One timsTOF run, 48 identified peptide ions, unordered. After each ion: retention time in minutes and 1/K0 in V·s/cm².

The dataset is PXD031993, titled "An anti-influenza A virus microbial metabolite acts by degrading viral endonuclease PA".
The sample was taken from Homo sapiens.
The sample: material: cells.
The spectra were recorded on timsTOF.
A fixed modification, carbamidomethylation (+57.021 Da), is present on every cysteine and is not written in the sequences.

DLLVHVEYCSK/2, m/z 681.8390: 39.4 min, 1/K0 1.000
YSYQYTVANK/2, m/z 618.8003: 21.5 min, 1/K0 0.932
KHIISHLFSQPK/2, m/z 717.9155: 13.9 min, 1/K0 1.048
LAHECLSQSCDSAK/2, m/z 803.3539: 8.3 min, 1/K0 1.057
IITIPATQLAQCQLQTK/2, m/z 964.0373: 58.4 min, 1/K0 1.226
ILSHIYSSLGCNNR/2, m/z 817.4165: 30.5 min, 1/K0 1.076
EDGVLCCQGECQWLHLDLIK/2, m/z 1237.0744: 73.1 min, 1/K0 1.301
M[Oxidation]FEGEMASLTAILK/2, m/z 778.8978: 76.7 min, 1/K0 1.027
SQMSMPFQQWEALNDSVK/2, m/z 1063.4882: 72.1 min, 1/K0 1.212
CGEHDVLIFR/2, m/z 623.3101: 37.2 min, 1/K0 0.956
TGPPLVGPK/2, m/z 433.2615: 21.6 min, 1/K0 0.770
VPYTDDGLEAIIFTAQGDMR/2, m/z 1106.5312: 83.2 min, 1/K0 1.257
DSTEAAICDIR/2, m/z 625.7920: 30.4 min, 1/K0 0.915
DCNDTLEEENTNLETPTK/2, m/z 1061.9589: 30.3 min, 1/K0 1.183
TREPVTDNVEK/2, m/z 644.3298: 7.8 min, 1/K0 0.931
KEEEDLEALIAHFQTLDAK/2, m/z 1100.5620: 75.0 min, 1/K0 1.234
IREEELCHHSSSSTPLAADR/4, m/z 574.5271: 13.4 min, 1/K0 0.876
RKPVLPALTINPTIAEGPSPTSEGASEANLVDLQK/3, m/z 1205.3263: 63.9 min, 1/K0 1.172
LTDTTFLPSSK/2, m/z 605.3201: 38.3 min, 1/K0 0.917
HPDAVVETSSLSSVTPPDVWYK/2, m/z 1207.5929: 59.7 min, 1/K0 1.330
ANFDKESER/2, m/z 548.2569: 7.7 min, 1/K0 0.889
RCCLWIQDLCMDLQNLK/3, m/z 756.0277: 79.8 min, 1/K0 0.915
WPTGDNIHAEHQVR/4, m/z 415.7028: 16.7 min, 1/K0 0.762
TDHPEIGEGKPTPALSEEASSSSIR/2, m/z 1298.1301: 27.9 min, 1/K0 1.335
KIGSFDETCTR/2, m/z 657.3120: 14.4 min, 1/K0 0.969
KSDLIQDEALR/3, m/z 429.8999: 23.9 min, 1/K0 0.761
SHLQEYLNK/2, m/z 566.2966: 15.8 min, 1/K0 0.905
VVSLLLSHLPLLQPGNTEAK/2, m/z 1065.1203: 78.4 min, 1/K0 1.287
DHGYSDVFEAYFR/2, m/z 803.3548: 64.7 min, 1/K0 1.063
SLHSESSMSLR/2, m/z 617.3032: 13.2 min, 1/K0 0.943
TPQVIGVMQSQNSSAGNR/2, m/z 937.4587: 32.8 min, 1/K0 1.126
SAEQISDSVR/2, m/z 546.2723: 13.2 min, 1/K0 0.865
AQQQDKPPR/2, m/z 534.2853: 5.0 min, 1/K0 0.855
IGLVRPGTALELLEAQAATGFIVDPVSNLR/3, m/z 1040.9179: 88.5 min, 1/K0 1.064
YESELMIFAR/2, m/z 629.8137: 61.6 min, 1/K0 0.934
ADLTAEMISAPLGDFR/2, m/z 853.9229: 75.2 min, 1/K0 1.089
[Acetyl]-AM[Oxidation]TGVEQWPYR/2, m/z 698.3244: 23.5 min, 1/K0 0.960
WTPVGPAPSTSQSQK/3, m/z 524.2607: 39.3 min, 1/K0 0.833
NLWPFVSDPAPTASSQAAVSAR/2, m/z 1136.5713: 70.3 min, 1/K0 1.263
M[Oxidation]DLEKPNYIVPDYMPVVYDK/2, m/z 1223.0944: 64.3 min, 1/K0 1.321
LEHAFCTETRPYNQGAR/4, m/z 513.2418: 15.9 min, 1/K0 0.826
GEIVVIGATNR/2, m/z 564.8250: 33.5 min, 1/K0 0.930
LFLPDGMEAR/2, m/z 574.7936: 51.0 min, 1/K0 0.890
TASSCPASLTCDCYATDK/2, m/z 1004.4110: 25.6 min, 1/K0 1.167
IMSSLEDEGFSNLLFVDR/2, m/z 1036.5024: 81.3 min, 1/K0 1.211
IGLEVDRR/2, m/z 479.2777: 17.5 min, 1/K0 0.845
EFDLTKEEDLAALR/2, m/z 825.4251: 55.1 min, 1/K0 1.135
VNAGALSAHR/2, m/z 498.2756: 8.9 min, 1/K0 0.875